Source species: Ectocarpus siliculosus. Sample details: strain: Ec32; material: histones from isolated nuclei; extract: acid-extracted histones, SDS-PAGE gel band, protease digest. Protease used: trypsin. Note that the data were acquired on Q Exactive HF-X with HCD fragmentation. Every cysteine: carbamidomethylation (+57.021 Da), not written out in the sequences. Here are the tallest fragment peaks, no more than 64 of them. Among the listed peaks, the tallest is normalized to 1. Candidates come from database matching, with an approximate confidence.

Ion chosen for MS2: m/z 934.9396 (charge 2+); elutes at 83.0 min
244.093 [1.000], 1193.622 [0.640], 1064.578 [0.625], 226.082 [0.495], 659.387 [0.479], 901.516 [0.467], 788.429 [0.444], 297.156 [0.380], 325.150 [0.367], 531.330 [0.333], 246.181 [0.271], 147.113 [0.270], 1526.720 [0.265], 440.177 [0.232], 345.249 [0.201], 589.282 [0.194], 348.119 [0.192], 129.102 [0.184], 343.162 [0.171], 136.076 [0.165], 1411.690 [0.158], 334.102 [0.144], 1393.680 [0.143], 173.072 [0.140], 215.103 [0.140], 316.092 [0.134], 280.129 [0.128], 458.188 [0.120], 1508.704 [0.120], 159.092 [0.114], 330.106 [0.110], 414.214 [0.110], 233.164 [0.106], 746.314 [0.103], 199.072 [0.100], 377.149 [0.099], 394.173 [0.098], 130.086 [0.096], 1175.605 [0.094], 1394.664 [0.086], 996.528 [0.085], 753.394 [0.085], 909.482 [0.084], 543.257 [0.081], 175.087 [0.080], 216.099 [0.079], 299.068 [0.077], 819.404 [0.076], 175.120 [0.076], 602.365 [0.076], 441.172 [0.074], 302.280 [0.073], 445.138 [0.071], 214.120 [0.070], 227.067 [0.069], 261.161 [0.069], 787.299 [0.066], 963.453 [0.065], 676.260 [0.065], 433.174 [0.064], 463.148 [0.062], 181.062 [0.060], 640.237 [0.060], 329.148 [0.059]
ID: ENVDW[+31.9898]EYLEGAWVVK (probable, 90%)
PTMs: dioxidation on W5 | Molecular formula: C86H121N19O28 | Monoisotopic mass: 1867.8628 Da | Matched intensity: 77% | Measured neutral mass: 1867.865 Da
What each peak is: y_1 +K 147.113, y_2 +V 246.181, y_3 +V 345.249, y_4 +W 531.330, y_5 +A 602.365, y_6 +G 659.387, y_7 +E 788.429, y_8 +L 901.516, y_9 +Y 1064.578, y_10 +E 1193.622, y_11 +W[+31.9898] 1411.690, y_12 +D 1526.720, b_2 +EN 244.093, b_3 +V 343.162, b_4 +D 458.188, b_5 +W[+31.9898] 676.260, y_1-H2O 129.102, y_1-NH3 130.086, y_10-H2O 1175.605, y_11-H2O 1393.680, y_11-NH3 1394.664, y_12-H2O 1508.704, b_2-H2O 226.082, b_2-NH3 227.067, b_3-H2O 325.150, b_4-H2O 440.177, a_2 216.099, int. NV 214.120, int. VD 215.103, int. NVD 329.148, int. W[+31.9898]E-H2O 330.106, int. DW[+31.9898] 334.102, int. W[+31.9898]E 348.119, int. GAWV 414.214, int. VDW[+31.9898] 433.174, int. DW[+31.9898]E-H2O 445.138, int. DW[+31.9898]E 463.148, imm. Y 136.076, imm. W 159.092